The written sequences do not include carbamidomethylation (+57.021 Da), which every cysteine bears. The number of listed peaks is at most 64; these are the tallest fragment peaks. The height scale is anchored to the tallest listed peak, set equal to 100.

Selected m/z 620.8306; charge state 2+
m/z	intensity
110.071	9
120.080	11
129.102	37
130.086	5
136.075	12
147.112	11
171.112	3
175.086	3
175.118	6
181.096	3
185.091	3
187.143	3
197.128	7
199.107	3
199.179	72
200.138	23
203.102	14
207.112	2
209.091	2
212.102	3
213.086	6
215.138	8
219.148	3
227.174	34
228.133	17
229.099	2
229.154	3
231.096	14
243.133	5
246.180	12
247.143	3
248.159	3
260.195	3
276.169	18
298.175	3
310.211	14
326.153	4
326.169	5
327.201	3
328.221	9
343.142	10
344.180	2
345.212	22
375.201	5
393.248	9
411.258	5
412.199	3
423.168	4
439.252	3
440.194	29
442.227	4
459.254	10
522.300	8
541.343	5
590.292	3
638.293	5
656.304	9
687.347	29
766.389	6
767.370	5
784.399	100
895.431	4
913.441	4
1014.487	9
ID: LLTEPPMNPTK
Assignment confidence: 99%
Lower-ranked matches: none close
Molecular formula: C55H93N13O17S; Mass error: -5.4 ppm; Cleavages seen: 9 of 10; From protein: Actin-related protein 2 (ACTR2, P61160); Stretches of unproven order: none
Peak identities: 129.102 (y1-H2O), 130.086 (y1-NH3), 147.112 (y1), 171.112 (internal-PT-CO), 181.096 (internal-PT-H2O), 187.143 (internal-LT-CO), 197.128 (internal-LT-H2O), 199.107 (internal-PT), 199.179 (a2), 203.102 (internal-TE-CO), 212.102 (internal-NP), 213.086 (internal-TE-H2O), 215.138 (internal-LT), 227.174 (b2), 229.099 (internal-PM), 231.096 (internal-TE), 248.159 (y2), 310.211 (b3-H2O), 326.153 (internal-PPM), 327.201 (y3-H2O), 328.221 (b3), 343.142 (internal-PMN), 344.180 (y6^2+), 345.212 (y3), 439.252 (b4-H2O), 440.194 (internal-PPMN), 442.227 (y4-NH3), 459.254 (y4), 590.292 (y5), 638.293 (internal-PPMNPT), 687.347 (y6), 766.389 (y7-H2O), 767.370 (y7-NH3), 784.399 (y7), 895.431 (y8-H2O), 913.441 (y8), 1014.487 (y9)

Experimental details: Species sampled: Homo sapiens. Spectra were acquired by HCD fragmentation.